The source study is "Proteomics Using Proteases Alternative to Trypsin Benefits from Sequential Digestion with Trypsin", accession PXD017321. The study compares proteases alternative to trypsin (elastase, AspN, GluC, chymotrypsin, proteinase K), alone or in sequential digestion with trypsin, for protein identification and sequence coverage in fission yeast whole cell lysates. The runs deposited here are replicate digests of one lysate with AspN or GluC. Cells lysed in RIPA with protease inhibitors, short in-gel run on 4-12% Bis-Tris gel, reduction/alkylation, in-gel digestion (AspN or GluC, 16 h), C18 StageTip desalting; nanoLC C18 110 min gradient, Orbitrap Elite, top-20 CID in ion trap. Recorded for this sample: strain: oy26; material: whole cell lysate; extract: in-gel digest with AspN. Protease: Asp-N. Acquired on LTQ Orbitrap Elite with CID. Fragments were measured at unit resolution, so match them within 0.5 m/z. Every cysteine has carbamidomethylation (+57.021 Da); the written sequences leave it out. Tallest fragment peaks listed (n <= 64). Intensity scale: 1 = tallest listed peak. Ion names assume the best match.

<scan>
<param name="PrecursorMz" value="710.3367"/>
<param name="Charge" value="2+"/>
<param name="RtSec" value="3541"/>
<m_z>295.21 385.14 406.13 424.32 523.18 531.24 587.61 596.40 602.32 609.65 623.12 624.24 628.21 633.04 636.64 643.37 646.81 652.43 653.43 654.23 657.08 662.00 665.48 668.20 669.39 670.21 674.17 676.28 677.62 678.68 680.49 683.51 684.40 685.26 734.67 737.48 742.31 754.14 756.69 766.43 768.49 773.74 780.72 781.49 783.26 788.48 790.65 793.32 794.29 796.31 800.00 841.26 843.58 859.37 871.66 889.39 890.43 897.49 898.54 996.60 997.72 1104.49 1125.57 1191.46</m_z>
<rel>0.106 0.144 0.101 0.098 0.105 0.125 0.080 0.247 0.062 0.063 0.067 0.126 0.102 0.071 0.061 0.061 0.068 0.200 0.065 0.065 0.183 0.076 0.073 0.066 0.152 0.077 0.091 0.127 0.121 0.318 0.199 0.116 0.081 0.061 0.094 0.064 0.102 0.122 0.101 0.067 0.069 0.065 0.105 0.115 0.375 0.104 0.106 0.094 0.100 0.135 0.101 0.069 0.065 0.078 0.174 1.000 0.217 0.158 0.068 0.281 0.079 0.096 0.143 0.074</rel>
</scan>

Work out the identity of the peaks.
mz,ion
295.21,y2 +M(ox)E
523.18,y4 +VE
624.24,y5 +T
889.39,y8 +PPA
1104.49,y10 +SK
1191.46,y11 +S
596.40,y11++
531.24,b5
796.31,b8 +PPA
897.49,b9 +T
996.60,b10 +V
1125.57,b11 +E
406.13,y3-H2O
385.14,b4-H2O
768.49,a8
890.43,y8 M+1
898.54,b9 M+1
997.72,b10 M+1

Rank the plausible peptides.
1) DISSKPPATVEM(ox)E [0.99]

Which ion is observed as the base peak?
Ion: y8. m/z: 889.39. Corresponds to the last 8 residues (PPATVEME), charge 1+.

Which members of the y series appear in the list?
y2, y4, y5, y8, y10 and y11.

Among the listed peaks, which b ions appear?
b5, b8, b9, b10 and b11.